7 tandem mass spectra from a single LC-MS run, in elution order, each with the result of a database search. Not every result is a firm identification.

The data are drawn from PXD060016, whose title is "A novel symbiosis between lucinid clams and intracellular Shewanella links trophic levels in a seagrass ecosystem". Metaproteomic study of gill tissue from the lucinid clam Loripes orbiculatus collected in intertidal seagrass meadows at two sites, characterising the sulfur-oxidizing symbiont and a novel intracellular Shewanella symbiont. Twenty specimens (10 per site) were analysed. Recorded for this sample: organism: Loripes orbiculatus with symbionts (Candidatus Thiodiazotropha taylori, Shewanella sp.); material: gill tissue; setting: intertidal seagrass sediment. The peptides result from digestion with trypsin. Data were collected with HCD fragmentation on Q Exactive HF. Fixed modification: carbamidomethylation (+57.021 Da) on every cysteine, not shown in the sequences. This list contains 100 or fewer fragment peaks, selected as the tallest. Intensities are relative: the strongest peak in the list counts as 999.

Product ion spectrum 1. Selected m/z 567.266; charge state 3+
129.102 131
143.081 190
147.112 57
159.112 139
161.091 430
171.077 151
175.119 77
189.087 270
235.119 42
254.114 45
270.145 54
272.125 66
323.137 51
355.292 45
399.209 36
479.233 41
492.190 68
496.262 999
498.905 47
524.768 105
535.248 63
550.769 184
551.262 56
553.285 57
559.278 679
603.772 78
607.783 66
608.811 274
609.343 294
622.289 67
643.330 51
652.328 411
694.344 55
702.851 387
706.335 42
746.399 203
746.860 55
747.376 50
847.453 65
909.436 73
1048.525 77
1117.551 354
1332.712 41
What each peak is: none
Proposed peptide: no confident match

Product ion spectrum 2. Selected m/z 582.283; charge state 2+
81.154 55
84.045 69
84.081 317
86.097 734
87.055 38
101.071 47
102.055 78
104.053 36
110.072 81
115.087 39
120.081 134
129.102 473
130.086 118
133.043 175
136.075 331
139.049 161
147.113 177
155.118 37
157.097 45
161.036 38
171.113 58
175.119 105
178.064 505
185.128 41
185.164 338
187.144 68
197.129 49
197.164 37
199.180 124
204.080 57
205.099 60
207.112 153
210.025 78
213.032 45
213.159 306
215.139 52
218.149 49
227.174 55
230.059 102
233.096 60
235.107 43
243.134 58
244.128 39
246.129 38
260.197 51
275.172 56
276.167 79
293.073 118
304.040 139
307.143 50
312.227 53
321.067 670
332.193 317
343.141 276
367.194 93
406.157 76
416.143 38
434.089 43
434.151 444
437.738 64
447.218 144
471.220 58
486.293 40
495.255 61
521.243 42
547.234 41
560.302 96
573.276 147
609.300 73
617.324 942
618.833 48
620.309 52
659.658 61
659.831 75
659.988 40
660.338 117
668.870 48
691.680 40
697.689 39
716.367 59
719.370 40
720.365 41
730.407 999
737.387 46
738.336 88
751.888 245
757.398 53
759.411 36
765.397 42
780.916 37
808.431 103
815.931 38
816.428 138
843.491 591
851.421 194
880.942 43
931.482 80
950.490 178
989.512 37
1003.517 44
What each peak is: none
Proposed peptide: no reliable match

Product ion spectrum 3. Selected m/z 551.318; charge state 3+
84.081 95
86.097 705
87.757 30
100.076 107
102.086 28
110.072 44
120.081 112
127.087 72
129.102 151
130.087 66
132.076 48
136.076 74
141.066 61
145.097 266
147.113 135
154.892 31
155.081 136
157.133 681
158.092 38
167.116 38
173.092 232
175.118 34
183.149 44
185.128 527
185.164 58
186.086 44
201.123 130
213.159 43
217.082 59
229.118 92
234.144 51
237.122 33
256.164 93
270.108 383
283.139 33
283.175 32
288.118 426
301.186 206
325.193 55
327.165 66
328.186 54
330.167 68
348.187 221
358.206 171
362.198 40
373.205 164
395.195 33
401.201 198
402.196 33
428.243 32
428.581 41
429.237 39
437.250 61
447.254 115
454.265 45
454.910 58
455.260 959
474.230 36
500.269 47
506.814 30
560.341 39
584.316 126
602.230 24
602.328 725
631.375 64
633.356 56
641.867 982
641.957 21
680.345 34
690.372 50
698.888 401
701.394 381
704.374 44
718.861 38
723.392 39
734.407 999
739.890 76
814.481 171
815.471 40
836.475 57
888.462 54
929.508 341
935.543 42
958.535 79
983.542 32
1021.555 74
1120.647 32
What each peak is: {"147.113": "y1 +K", "234.144": "y2 +S", "348.187": "y4 +GG", "447.254": "y5 +V", "560.341": "y6 +I", "631.375": "y7 +A", "958.535": "y10 +PMV", "641.867": "y13^2 +PAR", "698.888": "y14^2 +N", "734.407": "y15^2 +A", "185.128": "b2 +AL", "256.164": "b3 +A", "1021.555": "b10", "129.102": "y1-H2O", "130.087": "y1-NH3", "633.356": "y13-NH3^2", "690.372": "y14-NH3^2", "167.116": "b2-H2O", "157.133": "a2", "158.092": "internal AN-CO", "185.164": "internal IV-CO", "186.086": "internal AN", "213.159": "internal IV", "283.139": "internal ANP", "84.081": "imm(K-NH3)", "86.097": "imm(L/I)"}
Proposed peptide: ALANPARPMVAIVGGSK (confidence 0.98)
PTMs: none
Share of listed intensity explained: 45%
Bond coverage: 10 of 16

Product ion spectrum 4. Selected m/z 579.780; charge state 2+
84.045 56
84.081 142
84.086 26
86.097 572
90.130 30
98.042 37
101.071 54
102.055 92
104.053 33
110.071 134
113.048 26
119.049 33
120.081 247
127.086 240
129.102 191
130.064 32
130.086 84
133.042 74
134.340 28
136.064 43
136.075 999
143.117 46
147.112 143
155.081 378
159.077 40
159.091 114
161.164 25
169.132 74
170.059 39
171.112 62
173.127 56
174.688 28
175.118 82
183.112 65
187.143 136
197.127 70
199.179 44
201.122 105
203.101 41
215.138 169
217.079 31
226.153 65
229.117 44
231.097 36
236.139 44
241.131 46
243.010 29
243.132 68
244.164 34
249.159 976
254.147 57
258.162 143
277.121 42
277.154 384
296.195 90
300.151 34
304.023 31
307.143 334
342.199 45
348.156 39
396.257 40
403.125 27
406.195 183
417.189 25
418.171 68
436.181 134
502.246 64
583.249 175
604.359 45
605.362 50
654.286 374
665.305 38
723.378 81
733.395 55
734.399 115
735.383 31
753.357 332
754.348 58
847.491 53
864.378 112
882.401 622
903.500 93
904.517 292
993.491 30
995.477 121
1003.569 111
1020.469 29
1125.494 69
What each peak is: none
Proposed peptide: unassigned

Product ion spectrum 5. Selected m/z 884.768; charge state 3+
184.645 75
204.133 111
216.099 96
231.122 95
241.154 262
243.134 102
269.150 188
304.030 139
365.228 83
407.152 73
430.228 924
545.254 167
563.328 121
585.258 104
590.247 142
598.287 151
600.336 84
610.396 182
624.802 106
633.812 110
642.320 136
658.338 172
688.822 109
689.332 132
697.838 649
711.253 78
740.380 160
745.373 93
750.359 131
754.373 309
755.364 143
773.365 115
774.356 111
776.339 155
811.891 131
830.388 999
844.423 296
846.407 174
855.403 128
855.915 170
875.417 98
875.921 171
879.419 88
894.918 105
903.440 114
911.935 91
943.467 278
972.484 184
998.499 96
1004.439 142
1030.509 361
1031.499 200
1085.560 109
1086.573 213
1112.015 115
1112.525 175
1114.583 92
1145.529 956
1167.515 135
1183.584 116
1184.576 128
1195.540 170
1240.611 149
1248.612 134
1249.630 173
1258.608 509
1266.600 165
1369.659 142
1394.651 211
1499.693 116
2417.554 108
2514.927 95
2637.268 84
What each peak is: none
Proposed peptide: unidentified

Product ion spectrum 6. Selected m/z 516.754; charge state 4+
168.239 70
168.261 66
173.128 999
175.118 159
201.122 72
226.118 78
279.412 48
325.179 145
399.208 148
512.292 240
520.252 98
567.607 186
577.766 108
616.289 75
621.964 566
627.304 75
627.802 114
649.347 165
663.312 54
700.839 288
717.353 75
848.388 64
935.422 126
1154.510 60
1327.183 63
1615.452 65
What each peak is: none
Proposed peptide: unknown

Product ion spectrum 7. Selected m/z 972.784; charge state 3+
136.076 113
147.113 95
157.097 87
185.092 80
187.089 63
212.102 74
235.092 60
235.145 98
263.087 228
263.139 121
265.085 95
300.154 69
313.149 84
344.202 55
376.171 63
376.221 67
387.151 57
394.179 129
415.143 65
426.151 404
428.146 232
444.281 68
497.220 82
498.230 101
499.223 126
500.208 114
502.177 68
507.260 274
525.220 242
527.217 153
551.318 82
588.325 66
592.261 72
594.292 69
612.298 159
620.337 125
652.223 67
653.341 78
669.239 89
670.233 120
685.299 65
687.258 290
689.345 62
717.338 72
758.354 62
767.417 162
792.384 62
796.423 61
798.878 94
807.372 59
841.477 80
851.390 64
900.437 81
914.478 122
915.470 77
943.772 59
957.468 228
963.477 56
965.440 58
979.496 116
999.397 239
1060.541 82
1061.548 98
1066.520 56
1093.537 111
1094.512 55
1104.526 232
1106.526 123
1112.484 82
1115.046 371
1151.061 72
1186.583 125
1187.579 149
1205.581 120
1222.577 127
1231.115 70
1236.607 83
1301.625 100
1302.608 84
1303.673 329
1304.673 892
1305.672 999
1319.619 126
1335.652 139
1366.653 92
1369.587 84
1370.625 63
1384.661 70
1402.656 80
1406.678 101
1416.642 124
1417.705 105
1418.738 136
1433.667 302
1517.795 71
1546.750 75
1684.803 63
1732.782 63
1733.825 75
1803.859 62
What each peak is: {"147.113": "y1 +K", "1733.825": "y15", "1151.061": "y22^2", "943.772": "y27^3", "185.092": "b2 +SP", "387.151": "b4 +SD", "502.177": "b5 +D", "687.258": "b7 +NA", "999.397": "b11", "1112.484": "b12 +L", "1369.587": "b15 +ADA", "1302.608": "y11-H2O", "1416.642": "y12-H2O", "670.233": "b7-NH3", "157.097": "a2"}
Proposed peptide: SPSDDNAPSGALADAINSTFGSFDEFRK (confidence 0.90)
PTMs: none
Share of listed intensity explained: 13%
Bond coverage: 11 of 27